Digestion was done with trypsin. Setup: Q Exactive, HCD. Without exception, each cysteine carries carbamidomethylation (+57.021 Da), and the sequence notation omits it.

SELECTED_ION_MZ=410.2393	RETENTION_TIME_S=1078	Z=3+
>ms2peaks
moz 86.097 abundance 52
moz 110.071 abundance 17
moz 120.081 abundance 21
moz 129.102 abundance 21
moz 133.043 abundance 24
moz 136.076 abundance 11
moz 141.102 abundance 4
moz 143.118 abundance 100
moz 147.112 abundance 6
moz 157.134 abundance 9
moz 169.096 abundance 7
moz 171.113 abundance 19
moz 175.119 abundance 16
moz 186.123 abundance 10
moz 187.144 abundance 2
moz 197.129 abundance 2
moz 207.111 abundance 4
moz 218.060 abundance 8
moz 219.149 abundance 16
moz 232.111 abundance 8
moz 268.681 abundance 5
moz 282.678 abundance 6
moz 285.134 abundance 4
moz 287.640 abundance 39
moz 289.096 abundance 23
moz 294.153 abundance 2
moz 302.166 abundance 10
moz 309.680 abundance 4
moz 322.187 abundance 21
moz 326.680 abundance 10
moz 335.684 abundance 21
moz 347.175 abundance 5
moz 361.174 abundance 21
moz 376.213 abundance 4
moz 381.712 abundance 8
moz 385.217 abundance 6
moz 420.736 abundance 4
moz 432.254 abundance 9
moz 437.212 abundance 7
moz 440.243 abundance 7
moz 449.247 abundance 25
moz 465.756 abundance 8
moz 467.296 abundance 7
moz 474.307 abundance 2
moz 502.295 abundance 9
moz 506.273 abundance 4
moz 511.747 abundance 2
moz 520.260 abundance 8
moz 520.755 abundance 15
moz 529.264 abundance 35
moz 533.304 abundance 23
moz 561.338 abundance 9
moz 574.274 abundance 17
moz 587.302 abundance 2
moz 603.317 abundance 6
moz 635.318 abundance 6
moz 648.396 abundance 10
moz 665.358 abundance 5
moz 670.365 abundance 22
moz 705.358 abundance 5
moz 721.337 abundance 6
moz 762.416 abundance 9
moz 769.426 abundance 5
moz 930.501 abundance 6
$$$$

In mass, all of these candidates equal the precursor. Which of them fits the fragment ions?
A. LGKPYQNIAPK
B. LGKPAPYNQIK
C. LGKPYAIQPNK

Chosen: B (LGKPAPYNQIK). Matching the b and y ions to the spectrum gives 4 for A, 10 for B and 4 for C.

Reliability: 99%
Interpreted peaks:
- 86.10: immonium L/I
- 129.10: y1-H2O
- 136.08: immonium Y
- 141.10: b3-H2O(2+)
- 143.12: a2
- 147.11: y1
- 171.11: b2
- 282.68: b6(2+)
- 381.71: y6(2+)
- 465.76: y8(2+)
- 467.30: b5
- 502.30: y4
- 665.36: y5
- 762.42: y6
- 930.50: y8
Looks chimeric with: GLCGAVHTSVAR (3+), giving y1 175.12, y4 432.25, y5 533.30, y6 670.37, y7 769.43